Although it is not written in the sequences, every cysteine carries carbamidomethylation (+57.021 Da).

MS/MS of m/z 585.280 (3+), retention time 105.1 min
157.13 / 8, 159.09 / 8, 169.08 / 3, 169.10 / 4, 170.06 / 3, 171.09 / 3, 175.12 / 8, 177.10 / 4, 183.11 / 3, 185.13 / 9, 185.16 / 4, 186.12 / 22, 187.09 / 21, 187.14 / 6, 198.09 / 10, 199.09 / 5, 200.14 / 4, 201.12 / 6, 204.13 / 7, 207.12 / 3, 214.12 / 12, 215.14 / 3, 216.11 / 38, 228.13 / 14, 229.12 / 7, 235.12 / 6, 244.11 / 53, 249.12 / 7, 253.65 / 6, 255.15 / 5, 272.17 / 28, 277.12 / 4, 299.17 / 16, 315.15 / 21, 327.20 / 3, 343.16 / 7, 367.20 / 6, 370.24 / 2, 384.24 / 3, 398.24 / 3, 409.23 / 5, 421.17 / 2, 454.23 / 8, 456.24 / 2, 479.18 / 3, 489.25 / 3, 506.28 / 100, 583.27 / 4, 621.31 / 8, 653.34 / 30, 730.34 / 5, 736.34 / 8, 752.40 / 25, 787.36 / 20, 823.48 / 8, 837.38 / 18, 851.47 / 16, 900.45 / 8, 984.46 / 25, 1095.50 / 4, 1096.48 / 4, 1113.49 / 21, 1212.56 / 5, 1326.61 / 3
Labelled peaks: 157.13 -> int AL-CO, 159.09 -> immonium W, 175.12 -> y1, 185.13 -> int AL, 186.12 -> int NV-CO, 200.14 -> int LN-CO, 201.12 -> int VE-CO, 207.12 -> int PH-CO, 214.12 -> int NV, 216.11 -> a2, 228.13 -> int LN, 229.12 -> int VE, 235.12 -> int PH, 244.11 -> b2, 249.12 -> int FT, 253.65 -> y4(2+), 255.15 -> y2-NH3, 272.17 -> y2, 277.12 -> int EF, 299.17 -> int ALN, 315.15 -> b3, 327.20 -> int LNV, 343.16 -> int NVE, 398.24 -> int ALNV, 409.23 -> y3, 479.18 -> int FTDD, 489.25 -> y4-NH3, 506.28 -> y4, 621.31 -> y5, 736.34 -> y6, 837.38 -> y7, 984.46 -> y8, 1096.48 -> y9-NH3, 1113.49 -> y9, 1212.56 -> y10, 1326.61 -> y11
Proposed sequence: GWALNVEFTDDPHPR
Probability: 0.99
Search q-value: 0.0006
Precursor neutral mass: 1752.818 Da

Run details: The digesting enzyme was trypsin. Source instrument: Q Exactive.